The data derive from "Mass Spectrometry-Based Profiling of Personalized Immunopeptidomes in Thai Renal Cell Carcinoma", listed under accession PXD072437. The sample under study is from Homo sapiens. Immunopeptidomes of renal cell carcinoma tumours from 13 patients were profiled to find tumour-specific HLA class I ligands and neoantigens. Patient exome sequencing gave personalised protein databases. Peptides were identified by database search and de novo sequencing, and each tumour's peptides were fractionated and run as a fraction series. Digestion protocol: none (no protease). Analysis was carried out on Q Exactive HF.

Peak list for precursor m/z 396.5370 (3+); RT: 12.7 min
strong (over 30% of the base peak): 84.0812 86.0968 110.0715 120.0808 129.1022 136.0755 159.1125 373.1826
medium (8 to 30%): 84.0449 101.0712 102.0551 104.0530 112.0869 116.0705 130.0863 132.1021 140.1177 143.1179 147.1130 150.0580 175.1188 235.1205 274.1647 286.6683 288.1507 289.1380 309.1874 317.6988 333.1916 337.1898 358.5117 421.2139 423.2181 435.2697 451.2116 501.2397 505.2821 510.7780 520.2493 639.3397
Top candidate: RTDFTPHWK
ID confidence: 98%
Calculated mass: 1186.5883 Da
Backbone bonds with an ion: 4 of 8
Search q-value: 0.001
Source protein: Transcriptional repressor p66-beta (GATAD2B, Q8WXI9)
Location: 424-432
Measured neutral mass: 1186.589 Da
Order taken from the database: R1-D3, T5-H7
Ions assigned: 84.0812 is imm. K-NH3, 110.0715 is imm. H, 112.0869 is imm. R-NH3, 120.0808 is imm. F, 129.1022 is y1-H2O, 130.0863 is y1-NH3, 147.1130 is y1, 333.1916 is y2, 373.1826 is b3, 520.2493 is b4